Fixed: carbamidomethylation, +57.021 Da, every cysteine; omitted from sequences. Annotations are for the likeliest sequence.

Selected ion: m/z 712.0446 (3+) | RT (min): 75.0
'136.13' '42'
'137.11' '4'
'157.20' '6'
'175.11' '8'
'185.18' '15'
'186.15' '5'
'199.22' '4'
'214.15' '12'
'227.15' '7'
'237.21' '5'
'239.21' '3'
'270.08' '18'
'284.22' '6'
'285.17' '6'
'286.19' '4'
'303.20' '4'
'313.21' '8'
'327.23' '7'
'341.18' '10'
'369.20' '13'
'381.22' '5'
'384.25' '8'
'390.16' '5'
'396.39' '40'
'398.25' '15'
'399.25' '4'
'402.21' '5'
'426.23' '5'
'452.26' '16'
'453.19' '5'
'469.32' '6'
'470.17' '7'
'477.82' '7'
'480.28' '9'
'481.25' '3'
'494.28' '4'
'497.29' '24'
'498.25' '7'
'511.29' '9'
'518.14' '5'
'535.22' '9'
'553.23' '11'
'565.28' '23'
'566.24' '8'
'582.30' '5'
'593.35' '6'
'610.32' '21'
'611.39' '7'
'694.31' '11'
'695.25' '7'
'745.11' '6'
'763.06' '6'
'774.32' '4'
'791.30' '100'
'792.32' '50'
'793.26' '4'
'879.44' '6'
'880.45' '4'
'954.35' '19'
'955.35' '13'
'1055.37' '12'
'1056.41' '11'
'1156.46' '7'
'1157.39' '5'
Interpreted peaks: 175.11 is y1 +R, 303.20 is y2 +Q, 402.21 is y3 +V, 565.28 is y4 +Y, 694.31 is y5 +E, 791.30 is y6 +P, 396.39 is y6(2+), 954.35 is y7 +Y, 477.82 is y7(2+), 1055.37 is y8 +T, 1156.46 is y9 +T, 763.06 is y13(2+), 185.18 is b2 +LA, 284.22 is b3 +V, 398.25 is b4 +N, 497.29 is b5 +V, 610.32 is b6 +I, 879.44 is b9 +PGD, 384.25 is y3-H2O, 774.32 is y6-NH3, 381.22 is b4-NH3, 480.28 is b5-NH3, 593.35 is b6-NH3, 469.32 is a5, 136.13 is imm Y, 399.25 is b4 M+1, 481.25 is b5-NH3 M+1, 498.25 is b5 M+1, 566.24 is y4 M+1, 611.39 is b6 M+1, 695.25 is y5 M+1, 792.32 is y6 M+1, 880.45 is b9 M+1, 955.35 is y7 M+1, 1157.39 is y9 M+1
Interpretation: LAVNVIPGDVTTYPEYVQR - 99%
Monoisotopic mass: 2133.1106 Da; Cleavages seen: 15 of 18; Species: Salmonella phage; Neutral mass: 2133.112 Da

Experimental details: The sample was sourced from Salmonella phage SPN3US. Recorded for this sample: material: cells; medium: M9CA medium with glucose. For digestion, trypsin was used. Spectrometer: Orbitrap Fusion Lumos. Fragment m/z values are accurate only to about 0.5.